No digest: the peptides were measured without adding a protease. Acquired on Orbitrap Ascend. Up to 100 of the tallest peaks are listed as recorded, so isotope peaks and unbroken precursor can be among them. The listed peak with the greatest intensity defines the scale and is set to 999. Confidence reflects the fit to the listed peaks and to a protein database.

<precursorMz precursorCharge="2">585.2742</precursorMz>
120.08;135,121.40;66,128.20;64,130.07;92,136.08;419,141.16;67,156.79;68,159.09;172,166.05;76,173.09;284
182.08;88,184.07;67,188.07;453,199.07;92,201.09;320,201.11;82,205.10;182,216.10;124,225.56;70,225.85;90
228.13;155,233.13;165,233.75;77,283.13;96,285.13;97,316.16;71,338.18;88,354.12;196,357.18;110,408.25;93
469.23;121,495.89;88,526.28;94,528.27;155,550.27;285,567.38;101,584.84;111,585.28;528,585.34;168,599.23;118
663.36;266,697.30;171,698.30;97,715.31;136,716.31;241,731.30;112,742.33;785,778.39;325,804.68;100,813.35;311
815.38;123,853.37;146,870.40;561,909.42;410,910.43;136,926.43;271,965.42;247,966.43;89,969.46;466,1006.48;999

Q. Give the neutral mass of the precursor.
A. Result 1168.534 Da; calc: (m/z − 1.00728) × 2.

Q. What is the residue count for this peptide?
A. 9 residues in total.

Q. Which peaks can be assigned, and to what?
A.
136.08 immonium Y
159.09 immonium W
173.09 a2
182.08 y1
201.09 b2
338.18 y2
357.18 int(EVQ)
469.23 y3
742.33 y5
853.37 y6-NH3
870.40 y6
969.46 y7

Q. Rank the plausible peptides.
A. AEVQSWMRY
How sure: confident

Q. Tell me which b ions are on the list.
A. b2.

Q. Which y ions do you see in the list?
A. y1, y2, y3, y5, y6 and y7.

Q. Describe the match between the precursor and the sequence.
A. Since the calculated m/z is 585.2740, the error works out to +0.3 ppm.